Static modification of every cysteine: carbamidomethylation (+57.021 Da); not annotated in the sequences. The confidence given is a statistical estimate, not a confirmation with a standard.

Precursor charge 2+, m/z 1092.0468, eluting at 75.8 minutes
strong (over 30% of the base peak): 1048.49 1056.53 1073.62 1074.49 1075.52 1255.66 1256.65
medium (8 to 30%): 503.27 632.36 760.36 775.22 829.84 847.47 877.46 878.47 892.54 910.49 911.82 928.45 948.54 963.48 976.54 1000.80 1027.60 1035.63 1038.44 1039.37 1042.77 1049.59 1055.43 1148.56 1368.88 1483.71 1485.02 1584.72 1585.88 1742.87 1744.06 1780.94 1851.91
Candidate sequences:
1. AAAVQSATDLYGSTSQEVASVK (0.99)
Mods: none
Theoretical neutral mass: 2182.0754 Da
Mass error: +1.7 ppm
Intensity explained: 67%
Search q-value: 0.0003
Protein: Neutral metalloproteinase (HNR31_000623, A0A7V9Z4I5)
Position in protein: 520-541
Order not fixed by the main ion series: A2-Q5, S6-A7, Y11-G12, V18-K22
Peak labels: 503.27 (y5), 632.36 (y6), 760.36 (y7), 847.47 (y8), 910.49 (b10-H2O), 928.45 (b10), 948.54 (y9), 976.54 (y19-H2O(2+)), 1035.63 (y10), 1056.53 (y21(2+)), 1073.62 (b11-H2O), 1074.49 (b11-NH3), 1075.52 (b11-NH3 isotope), 1148.56 (b12), 1255.66 (y12), 1256.65 (y12 isotope), 1368.88 (y13), 1483.71 (y14), 1584.72 (y15), 1585.88 (y15 isotope), 1742.87 (y17), 1744.06 (y17 isotope)

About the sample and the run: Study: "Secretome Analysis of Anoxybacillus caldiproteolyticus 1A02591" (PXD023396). Material from Thermaerobacillus caldiproteolyticus was analysed. Secreted proteases of a thermophilic deep-sea hydrothermal vent bacterium were surveyed to understand its role in organic nitrogen degradation. The strain was grown in casein medium and the culture supernatant proteome was analysed in a single run. Experimental condition: strain: 1A02591; material: culture supernatant (secretome); medium: casein medium (0.3% casein, 0.2% yeast extract, artificial seawater, pH 7.5); time: 12 h growth at 55°C; extract: TCA/acetone precipitated proteins, trypsin digest; genome: JAEILW000000000. Proteins were digested with trypsin. Precursors were fragmented using CID; instrument: LTQ Orbitrap Elite. Fragments were measured at unit resolution, so match them within 0.5 m/z.